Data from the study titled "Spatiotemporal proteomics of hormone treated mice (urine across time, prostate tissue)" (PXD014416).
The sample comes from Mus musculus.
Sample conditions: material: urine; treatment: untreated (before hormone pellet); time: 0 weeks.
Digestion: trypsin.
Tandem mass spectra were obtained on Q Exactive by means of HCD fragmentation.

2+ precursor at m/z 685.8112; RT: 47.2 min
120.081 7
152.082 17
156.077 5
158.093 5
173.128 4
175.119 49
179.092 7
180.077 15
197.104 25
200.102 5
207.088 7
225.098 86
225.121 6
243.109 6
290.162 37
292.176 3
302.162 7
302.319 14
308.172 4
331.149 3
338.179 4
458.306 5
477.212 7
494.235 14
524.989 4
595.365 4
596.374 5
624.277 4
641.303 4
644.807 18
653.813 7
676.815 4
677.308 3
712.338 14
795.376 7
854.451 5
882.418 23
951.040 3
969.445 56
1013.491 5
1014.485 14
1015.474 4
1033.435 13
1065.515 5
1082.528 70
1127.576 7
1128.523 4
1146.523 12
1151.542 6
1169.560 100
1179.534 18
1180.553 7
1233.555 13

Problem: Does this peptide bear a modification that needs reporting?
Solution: Yes, this peptide carries oxidation on M6.

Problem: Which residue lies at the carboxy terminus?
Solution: Arginine, R.

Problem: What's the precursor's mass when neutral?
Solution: Result 1369.608 Da; calc: (m/z − 1.00728) × 2.

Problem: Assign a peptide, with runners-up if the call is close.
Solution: HSLSSM(+15.99)AFFGDR, probability 99%

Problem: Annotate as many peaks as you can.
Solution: imm F = 120.081; y1-NH3 = 158.093; y1 = 175.119; a2 = 197.104; b2-H2O = 207.088; b2 = 225.098; b3 = 338.179; y4-NH3 = 477.212; y4 = 494.235; y5-NH3 = 624.277; y5 = 641.303; precursor-CH4SO²⁺ = 653.813; y6 = 712.338; y7-CH4SO = 795.376; y9-CH4SO = 969.445; y9 = 1033.435; y10-CH4SO = 1082.528; y10-H2O = 1128.523; y10 = 1146.523; y11-CH4SO = 1169.560; y11 = 1233.555

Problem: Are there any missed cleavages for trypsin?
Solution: No missed sites.

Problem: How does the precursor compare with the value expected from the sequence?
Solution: The error is -0.5 ppm relative to the theoretical m/z of 685.8115.

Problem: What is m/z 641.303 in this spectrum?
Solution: What appears at m/z 641.303 is y5, namely the last 5 residues (FFGDR), charge 1+.

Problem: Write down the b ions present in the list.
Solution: b2 and b3.